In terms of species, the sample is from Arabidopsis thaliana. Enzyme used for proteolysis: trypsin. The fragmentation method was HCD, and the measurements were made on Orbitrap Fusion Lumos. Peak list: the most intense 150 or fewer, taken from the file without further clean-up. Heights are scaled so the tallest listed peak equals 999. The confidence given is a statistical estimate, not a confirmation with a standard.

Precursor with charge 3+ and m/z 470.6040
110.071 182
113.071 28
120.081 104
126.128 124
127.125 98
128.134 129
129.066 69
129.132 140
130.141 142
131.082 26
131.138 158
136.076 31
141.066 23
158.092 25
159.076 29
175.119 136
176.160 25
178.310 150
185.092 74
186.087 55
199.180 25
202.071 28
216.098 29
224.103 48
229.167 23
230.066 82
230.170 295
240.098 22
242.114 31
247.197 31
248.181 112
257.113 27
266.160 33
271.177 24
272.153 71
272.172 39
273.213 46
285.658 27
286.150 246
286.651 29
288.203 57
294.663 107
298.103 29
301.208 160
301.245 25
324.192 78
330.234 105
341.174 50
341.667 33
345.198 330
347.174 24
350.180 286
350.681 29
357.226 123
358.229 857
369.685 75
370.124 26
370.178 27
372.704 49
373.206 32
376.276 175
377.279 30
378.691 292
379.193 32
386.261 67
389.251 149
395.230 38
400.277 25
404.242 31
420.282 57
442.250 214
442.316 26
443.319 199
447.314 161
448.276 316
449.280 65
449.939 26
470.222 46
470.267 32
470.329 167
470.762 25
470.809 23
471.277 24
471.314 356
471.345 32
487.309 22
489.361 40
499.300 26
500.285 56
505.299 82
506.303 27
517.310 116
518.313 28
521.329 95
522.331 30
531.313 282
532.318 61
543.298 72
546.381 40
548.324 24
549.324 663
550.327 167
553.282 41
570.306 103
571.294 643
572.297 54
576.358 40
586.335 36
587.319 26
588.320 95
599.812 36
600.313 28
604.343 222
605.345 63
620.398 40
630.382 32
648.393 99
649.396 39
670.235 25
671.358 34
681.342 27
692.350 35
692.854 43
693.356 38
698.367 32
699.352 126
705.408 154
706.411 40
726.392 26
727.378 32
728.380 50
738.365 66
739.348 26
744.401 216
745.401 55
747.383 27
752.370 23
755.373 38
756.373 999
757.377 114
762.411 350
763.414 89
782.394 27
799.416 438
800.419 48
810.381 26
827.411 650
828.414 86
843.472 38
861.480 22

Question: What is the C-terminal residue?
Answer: It is arginine (R).

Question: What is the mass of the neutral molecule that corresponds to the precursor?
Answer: 1408.790 Da = 3 × (m/z − 1.00728).

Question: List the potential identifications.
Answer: [TMT6plex]-AFTVGTSQTIR (prob. 0.99)

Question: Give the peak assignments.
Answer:
549.32  b3
762.41  y7
448.28  b2
230.17  whole tag
531.31  b3-H2O
604.34  y5
744.40  y7-H2O
550.33  b3 13C
301.21  b1
131.14  reporter ion
705.41  b5
389.25  y3
130.14  reporter ion
129.13  reporter ion
175.12  y1
128.13  reporter ion
126.13  reporter ion
517.31  y4
120.08  F immonium
648.39  b4
127.13  reporter ion
521.33  a3
763.41  y7 13C
449.28  b2 13C
605.35  y5 13C
532.32  b3-H2O 13C
420.28  a2
288.20  y2
500.29  y4-NH3
745.40  y7-H2O 13C
372.70  y7-H2O^2+
273.21  a1
706.41  b5 13C
620.40  a4
649.40  b4 13C
843.47  y8-H2O
586.34  y5-H2O
630.38  b4-H2O
373.21  y7-H2O^2+ 13C
522.33  a3 13C
518.31  y4 13C
587.32  y5-NH3
499.30  y4-H2O
158.09  y1-NH3
271.18  y2-NH3
861.48  y8